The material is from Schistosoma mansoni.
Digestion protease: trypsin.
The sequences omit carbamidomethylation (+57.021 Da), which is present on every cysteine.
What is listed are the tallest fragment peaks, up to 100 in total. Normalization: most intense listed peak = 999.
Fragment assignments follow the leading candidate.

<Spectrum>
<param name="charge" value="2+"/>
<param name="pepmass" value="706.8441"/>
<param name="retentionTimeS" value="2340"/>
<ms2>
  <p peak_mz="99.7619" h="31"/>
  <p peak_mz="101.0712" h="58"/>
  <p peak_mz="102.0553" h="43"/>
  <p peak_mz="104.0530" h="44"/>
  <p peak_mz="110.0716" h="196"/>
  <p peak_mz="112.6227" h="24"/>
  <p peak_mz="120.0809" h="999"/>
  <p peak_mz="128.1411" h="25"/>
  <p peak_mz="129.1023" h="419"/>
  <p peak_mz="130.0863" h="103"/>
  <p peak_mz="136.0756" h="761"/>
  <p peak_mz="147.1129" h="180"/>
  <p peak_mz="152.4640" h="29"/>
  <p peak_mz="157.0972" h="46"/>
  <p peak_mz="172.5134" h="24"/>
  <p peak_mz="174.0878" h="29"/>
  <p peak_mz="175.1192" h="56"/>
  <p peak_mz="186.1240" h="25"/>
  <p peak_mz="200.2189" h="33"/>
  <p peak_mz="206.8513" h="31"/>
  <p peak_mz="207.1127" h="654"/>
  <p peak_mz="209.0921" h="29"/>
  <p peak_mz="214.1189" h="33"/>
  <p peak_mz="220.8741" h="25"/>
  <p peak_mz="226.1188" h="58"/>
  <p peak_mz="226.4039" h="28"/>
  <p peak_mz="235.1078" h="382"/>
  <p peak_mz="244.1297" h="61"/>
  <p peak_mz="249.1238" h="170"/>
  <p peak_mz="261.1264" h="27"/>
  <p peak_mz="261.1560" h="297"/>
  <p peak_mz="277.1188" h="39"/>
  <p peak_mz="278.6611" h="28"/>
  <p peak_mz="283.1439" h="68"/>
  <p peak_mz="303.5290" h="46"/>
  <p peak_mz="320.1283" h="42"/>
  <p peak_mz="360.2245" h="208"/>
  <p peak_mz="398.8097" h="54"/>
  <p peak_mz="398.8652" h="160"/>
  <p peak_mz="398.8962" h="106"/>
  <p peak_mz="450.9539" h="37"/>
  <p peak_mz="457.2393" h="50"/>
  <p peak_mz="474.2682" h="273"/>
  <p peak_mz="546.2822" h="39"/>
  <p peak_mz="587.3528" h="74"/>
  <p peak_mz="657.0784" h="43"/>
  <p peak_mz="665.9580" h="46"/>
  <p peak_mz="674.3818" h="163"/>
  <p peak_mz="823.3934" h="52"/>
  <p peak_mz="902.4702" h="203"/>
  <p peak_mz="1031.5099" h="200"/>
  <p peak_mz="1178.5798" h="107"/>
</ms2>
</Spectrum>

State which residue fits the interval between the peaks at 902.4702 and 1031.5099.
The distance between the peaks is 129.0397, which fits the residue mass of glutamate (E), 129.0426.

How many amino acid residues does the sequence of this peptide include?
12 residues long.

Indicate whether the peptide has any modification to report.
No modification to report.

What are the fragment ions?
102.0553	E immonium
120.0809	F immonium
129.1023	y1-18
130.0863	y1-17
136.0756	Y immonium
147.1129	y1
186.1240	internal-NV-28
207.1127	a2
214.1189	internal-NV
235.1078	b2
244.1297	y2-17
249.1238	internal-FE-28
261.1560	y2
277.1188	internal-FE
360.2245	y3
457.2393	y4-17
474.2682	y4
587.3528	y5
674.3818	y6
902.4702	y8
1031.5099	y9
1178.5798	y10

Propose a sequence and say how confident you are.
* AYFENNSINVNK (99%)

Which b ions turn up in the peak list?
b2.

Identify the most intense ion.
m/z 120.0809 is F immonium: the immonium ion of phenylalanine.